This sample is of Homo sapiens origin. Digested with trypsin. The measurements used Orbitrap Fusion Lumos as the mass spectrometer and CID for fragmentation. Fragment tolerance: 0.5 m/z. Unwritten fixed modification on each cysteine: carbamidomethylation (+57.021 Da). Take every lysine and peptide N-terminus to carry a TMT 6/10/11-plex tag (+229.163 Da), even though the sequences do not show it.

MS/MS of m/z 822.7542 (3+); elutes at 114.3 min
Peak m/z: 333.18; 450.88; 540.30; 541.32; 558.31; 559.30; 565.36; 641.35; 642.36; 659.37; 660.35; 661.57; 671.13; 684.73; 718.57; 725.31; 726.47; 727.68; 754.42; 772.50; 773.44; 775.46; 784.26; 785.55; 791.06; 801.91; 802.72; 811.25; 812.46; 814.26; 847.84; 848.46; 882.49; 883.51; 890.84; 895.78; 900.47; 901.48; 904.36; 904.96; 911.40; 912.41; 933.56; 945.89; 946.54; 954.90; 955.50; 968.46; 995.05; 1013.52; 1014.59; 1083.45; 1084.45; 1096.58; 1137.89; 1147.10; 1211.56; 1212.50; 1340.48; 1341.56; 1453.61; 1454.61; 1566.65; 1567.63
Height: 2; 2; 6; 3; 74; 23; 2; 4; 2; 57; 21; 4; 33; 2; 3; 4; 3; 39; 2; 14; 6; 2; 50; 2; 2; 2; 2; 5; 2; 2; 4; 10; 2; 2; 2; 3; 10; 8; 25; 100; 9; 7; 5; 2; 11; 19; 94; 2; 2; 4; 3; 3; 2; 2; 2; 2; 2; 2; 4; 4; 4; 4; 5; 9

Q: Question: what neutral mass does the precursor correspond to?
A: 2465.241 Da, i.e. (m/z − 1.00728) × 3.

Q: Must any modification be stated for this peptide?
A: No, nothing to report.

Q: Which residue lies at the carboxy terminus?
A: Arginine, i.e. R.

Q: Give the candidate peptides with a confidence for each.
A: ATYCSVGDQELLQITPQGTR
Probability: 0.99

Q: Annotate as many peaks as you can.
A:
- 333.18: y3+
- 558.31: y5+
- 659.37: y6+
- 772.50: y7+
- 900.47: y8+
- 1013.52: y9+
- 565.36: b3+
- 725.31: b4+
- 911.40: b6+
- 968.46: b7+
- 1083.45: b8+
- 1211.56: b9+
- 1340.48: b10+
- 671.13: b10++
- 1453.61: b11+
- 727.68: b11++
- 1566.65: b12+
- 784.26: b12++
- 847.84: b13++
- 904.36: b14++
- 954.90: b15++
- 540.30: y5-H2O+
- 641.35: y6-H2O+
- 754.42: y7-H2O+
- 718.57: b11-H2O++
- 945.89: b15-H2O++
- 559.30: y5+ iso1
- 642.36: y6-H2O+ iso1
- 660.35: y6+ iso1
- 726.47: b4+ iso1
- 773.44: y7+ iso1
- 912.41: b6+ iso1
- 1014.59: y9+ iso1
- 1084.45: b8+ iso1
- 1341.56: b10+ iso1

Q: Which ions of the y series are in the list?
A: y3, y5, y6, y7, y8 and y9.

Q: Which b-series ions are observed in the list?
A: b3, b4, b6, b7, b8, b9, b10, b11, b12, b13, b14 and b15.

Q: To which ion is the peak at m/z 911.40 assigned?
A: m/z 911.40 = b6+; the first 6 residues (ATYCSV), charge 1+.